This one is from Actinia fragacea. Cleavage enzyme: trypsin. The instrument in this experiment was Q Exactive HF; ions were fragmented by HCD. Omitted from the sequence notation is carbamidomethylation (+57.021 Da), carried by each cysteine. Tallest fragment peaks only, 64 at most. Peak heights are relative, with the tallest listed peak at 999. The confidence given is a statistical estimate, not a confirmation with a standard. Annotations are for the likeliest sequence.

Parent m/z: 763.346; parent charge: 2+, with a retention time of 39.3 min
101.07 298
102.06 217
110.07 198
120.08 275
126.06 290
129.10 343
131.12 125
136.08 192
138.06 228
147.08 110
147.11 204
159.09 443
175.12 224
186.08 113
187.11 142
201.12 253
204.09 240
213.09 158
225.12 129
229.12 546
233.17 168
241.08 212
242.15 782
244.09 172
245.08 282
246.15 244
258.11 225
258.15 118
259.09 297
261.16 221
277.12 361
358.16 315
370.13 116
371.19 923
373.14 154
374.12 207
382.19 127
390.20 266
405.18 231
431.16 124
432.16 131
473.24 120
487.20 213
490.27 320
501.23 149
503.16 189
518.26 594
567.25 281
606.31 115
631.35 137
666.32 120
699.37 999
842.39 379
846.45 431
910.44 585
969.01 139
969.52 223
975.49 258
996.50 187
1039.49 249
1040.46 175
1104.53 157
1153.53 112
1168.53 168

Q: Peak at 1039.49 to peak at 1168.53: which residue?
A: Subtraction gives 129.04, which matches the residue mass of glutamate (E) (129.04).

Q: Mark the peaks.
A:
m/z 175.12: y1 +R
m/z 567.25: y5
m/z 666.32: y6 +V
m/z 382.19: y7(2+) +P
m/z 910.44: y8 +F
m/z 1039.49: y9 +E
m/z 1168.53: y10 +E
m/z 229.12: b2 +LD
m/z 358.16: b3 +E
m/z 487.20: b4 +E
m/z 846.45: y8-CH4SO
m/z 975.49: y9-CH4SO
m/z 1104.53: y10-CH4SO
m/z 201.12: a2
m/z 374.12: int(DEE)
m/z 473.24: int(EFPV)
m/z 503.16: int(DEEE)
m/z 102.06: imm. E
m/z 120.08: imm. F

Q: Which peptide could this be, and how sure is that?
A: LDEEEFPVSM(ox)TGR
Confidence: confident, 99%

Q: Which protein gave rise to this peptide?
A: Uncharacterized protein LOC116287130 isoform X1 (LOC116287130, A0A6P8HAV6, Actinia tenebrosa), residues 823 to 835.

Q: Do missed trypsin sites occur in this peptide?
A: There are none.

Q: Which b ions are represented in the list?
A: b2, b3 and b4.

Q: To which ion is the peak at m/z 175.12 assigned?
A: The m/z 175.12 peak is y1, meaning the last residue (R), charge 1+.